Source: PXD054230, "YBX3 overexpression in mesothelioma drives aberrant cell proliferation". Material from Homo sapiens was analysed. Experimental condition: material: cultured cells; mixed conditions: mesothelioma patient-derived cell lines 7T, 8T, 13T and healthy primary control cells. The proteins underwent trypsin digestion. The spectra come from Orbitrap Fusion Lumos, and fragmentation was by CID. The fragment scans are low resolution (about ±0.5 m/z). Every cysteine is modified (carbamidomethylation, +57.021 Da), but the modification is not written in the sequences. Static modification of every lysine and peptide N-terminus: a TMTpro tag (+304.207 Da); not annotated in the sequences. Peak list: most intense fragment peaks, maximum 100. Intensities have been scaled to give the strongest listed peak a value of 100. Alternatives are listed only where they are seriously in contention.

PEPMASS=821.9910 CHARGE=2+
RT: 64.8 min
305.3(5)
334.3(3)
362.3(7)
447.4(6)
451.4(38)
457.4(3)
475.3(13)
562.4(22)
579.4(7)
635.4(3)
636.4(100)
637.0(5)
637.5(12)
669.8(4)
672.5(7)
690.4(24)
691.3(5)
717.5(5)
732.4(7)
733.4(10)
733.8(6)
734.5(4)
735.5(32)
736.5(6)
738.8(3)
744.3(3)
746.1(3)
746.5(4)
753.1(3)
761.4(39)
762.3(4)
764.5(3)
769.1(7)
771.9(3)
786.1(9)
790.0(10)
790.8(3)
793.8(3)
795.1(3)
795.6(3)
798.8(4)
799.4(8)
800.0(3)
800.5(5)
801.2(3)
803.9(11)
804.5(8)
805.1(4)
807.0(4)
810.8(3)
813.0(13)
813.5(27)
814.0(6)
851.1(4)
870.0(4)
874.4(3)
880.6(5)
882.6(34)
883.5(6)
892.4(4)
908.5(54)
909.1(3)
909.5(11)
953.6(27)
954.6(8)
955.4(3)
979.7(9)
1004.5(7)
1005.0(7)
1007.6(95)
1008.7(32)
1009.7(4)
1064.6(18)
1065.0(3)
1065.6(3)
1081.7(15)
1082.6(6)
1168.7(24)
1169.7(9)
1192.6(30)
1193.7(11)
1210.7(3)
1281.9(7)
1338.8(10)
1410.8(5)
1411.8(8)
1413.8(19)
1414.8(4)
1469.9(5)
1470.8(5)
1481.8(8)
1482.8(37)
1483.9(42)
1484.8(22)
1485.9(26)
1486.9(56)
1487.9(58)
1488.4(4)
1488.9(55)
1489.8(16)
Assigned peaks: 451.4 = y1 +K, 579.4 = y2 +Q, 636.4 = y3 +G, 735.5 = y4 +V, 882.6 = y5 +F, 953.6 = y6 +A, 1081.7 = y7 +Q, 1168.7 = y8 +S, 1281.9 = y9 +L, 362.3 = b1 +G, 475.3 = b2 +L, 562.4 = b3 +S, 690.4 = b4 +Q, 761.4 = b5 +A, 908.5 = b6 +F, 1007.6 = b7 +V, 1064.6 = b8 +G, 1192.6 = b9 +Q, 717.5 = y4-H2O, 457.4 = b2-H2O, 672.5 = b4-H2O, 334.3 = a1, 447.4 = a2, 880.6 = a6, 979.7 = a7, 813.0 = p-H2O 2+, 691.3 = b4 isotope, 736.5 = y4 isotope, 762.3 = b5 isotope, 883.5 = y5 isotope, 954.6 = y6 isotope, 1008.7 = b7 isotope, 1082.6 = y7 isotope, 1169.7 = y8 isotope, 1193.7 = b9 isotope
Best match: GLSQAFVGQK - 99%
Elemental formula: C62[13C]14H125N15[15N]4O20; Calculated mass: 1641.9699 Da; Mass error: -1.5 ppm; Bond coverage: 9 of 9; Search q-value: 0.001; From protein: Filamin-C (FLNC, Q14315); Location: 2644-2653; Residues whose order the peaks leave open: none